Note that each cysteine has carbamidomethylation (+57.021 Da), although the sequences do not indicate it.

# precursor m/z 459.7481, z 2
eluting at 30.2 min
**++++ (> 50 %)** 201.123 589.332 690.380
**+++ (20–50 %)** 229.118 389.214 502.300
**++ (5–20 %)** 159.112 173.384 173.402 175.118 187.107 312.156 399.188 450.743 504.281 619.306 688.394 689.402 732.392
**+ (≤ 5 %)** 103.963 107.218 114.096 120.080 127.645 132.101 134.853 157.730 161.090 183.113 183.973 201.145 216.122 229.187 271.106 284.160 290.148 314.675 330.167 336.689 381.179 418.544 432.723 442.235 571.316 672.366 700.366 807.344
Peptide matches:
* DLTSIVDR (99%)
Modified residues: none
Elemental formula: C38H67N11O15
Monoisotopic mass: 917.4818 Da
Error: -0.2 ppm
Bonds covered: 6 of 7
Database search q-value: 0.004
From protein: NADH-quinone oxidoreductase (nqo3, A0A0D8FYQ4)
Position in protein: 415-422
Organism: Ferrimicrobium acidiphilum
Observed mass: 917.482 Da
Order not shown by the fragments: D1-L2
Fragment assignments: 175.118 (y1), 201.123 (a2), 229.118 (b2), 290.148 (y2), 312.156 (b3-H2O), 330.167 (b3), 336.689 (y6-H2O(2+)), 389.214 (y3), 399.188 (b4-H2O), 450.743 (precursor-H2O(2+)), 502.300 (y4), 571.316 (y5-H2O), 589.332 (y5), 672.366 (y6-H2O), 690.380 (y6)

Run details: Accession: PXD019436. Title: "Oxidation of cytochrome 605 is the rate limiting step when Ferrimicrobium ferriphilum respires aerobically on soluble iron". Species of origin: Ferrimicrobium acidiphilum DSM 19497. The sample: run type: fraction series; strain: DSM 19497; material: cells; fraction: basic reverse phase fraction 06. Enzyme used for proteolysis: trypsin. Instrument: Orbitrap Fusion; fragmentation: HCD.